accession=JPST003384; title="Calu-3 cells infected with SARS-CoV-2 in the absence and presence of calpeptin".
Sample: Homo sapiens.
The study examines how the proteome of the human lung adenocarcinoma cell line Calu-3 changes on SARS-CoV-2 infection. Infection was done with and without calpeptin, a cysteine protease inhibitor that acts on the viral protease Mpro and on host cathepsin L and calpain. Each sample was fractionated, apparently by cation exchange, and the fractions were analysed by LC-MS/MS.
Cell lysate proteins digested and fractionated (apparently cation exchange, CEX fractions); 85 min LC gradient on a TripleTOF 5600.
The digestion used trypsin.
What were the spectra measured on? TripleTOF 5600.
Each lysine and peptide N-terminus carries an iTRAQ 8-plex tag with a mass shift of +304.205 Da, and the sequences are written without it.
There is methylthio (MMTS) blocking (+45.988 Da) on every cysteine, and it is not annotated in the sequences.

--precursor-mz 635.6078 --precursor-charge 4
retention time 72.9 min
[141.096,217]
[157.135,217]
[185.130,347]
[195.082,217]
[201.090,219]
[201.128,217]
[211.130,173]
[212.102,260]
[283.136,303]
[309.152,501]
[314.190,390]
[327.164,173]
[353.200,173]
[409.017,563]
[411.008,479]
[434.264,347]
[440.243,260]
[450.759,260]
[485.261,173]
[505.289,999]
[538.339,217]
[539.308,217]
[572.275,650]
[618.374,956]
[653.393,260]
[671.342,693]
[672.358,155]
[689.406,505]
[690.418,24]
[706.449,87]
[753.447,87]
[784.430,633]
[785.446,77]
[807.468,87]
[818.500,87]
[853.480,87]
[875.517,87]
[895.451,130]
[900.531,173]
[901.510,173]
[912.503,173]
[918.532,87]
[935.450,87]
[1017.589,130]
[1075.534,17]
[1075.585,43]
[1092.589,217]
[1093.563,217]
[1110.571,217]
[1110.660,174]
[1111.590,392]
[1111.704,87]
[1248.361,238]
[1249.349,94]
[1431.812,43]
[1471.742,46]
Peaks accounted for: 572.28 (y(4)), 671.34 (y(5)), 784.43 (y(6)), 912.50 (y(7)), 1110.57 (y(9)), 505.29 (b(2)), 618.37 (b(3)), 689.41 (b(4)), 918.53 (b(6)), 1017.59 (b(7)), 895.45 (y(7)-NH3), 1092.59 (y(9)-H2O), 1093.56 (y(9)-NH3), 901.51 (b(6)-NH3), 309.15 (internal-PTQ-H2O), 327.16 (internal-PTQ)
Possible sequences:
* EALAQTVLAEVPTQLVSYFR: fairly high
Mass error: +0.8 ppm
Matched intensity: 46%
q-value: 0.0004
From protein: Copine-1 (CPNE1, Q99829)
Position in protein: 495-514
Taxon: Homo sapiens